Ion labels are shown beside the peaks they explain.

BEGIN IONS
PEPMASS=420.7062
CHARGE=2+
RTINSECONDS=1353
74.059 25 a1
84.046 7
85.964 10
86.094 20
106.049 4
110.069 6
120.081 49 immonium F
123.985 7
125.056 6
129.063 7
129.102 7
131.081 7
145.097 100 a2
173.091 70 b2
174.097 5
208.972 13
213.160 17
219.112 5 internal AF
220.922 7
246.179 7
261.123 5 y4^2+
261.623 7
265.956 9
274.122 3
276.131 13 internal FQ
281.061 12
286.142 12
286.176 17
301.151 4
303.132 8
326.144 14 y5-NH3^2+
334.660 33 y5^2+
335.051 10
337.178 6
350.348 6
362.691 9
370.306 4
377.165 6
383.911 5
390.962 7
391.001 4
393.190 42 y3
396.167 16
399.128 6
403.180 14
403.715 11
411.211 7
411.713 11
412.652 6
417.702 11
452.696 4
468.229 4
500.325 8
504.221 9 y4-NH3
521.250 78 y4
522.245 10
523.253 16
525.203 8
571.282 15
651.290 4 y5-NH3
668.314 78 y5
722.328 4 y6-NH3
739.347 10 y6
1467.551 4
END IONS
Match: TAFQSMR
Confidence: highly likely
Modified residues: none; Formula: C35H57N11O11S; Calculated monoisotopic mass: 839.3960 Da; Precursor mass error: +2.2 ppm; Explained intensity: 57%; Cleavages seen: 4 of 6; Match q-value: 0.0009; Protein match: EF-hand domain-containing protein (L484_002674, W9RFZ5); Measured neutral mass: 839.398 Da; Order not fixed by the main ion series: S5-R7

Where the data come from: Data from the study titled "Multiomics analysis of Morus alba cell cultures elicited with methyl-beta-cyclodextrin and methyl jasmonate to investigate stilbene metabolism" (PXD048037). Sampled organism(s): Morus alba. Sample conditions: material: suspension culture cells; extract: total protein, phenol extraction, tryptic digest. The digest was prepared with trypsin. The peptide ions were fragmented by CID; the mass spectrometer was 6550 iFunnel Q-TOF LC/MS.